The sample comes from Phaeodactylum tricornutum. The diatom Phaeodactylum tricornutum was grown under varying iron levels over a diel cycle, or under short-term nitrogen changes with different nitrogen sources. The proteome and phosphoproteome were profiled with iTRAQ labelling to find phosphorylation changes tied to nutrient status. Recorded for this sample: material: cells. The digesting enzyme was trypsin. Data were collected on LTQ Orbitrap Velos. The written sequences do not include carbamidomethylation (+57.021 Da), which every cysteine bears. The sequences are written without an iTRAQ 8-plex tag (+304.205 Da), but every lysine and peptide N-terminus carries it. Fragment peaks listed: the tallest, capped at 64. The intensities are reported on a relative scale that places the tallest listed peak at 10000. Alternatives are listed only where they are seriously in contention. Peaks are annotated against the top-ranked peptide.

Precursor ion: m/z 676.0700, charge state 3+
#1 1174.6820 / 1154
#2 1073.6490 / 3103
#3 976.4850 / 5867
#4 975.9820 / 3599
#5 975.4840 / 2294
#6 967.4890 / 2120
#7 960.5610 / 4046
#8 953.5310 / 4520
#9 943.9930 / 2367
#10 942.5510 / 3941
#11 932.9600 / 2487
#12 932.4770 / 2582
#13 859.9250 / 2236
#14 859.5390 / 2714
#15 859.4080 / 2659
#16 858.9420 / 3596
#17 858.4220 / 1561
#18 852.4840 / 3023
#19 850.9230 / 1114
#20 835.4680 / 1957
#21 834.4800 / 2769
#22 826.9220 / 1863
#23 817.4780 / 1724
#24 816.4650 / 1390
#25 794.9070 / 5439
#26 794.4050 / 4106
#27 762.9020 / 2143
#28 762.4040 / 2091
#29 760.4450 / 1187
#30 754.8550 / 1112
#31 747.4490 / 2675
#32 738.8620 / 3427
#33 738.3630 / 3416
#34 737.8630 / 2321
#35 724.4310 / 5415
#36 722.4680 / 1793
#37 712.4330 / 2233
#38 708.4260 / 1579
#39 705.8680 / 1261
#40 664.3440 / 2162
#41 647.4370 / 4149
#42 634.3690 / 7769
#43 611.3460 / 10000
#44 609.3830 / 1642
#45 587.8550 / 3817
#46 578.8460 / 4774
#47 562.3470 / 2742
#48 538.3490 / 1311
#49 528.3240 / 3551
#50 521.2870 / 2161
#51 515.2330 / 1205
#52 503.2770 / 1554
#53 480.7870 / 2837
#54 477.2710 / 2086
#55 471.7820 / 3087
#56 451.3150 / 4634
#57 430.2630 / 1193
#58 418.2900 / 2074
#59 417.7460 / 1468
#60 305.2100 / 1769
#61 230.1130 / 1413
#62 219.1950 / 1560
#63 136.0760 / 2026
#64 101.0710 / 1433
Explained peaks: 451.3150 y1+, 611.3460 y2+, 724.4310 y3+, 852.4840 y4+, 953.5310 y5+, 477.2710 y5++, 418.2900 b1+, 760.4450 b4+, 960.5610 b6+, 1073.6490 b7+, 1174.6820 b8+, 834.4800 y4-H2O+, 835.4680 y4-NH3+, 942.5510 b6-H2O+, 101.0710 immonium Q, 305.2100 tag ion
Best hit: ILNDVTITQLCK (almost certain, 99%)
Chemical formula: C75[13C]14H156N22[15N]2O26S; Calculated monoisotopic mass: 2025.1754 Da; Precursor mass error: +6.3 ppm; Matched intensity: 30%; Backbone bonds with an ion: 8 of 11; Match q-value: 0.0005; From protein: porphobilinogen synthase (PTTT1_LOCUS27503, A0A8J9X5R7); Residues: 135-146; Observed mass: 2025.188 Da; Stretches of unproven order: L2-D4, V5-T6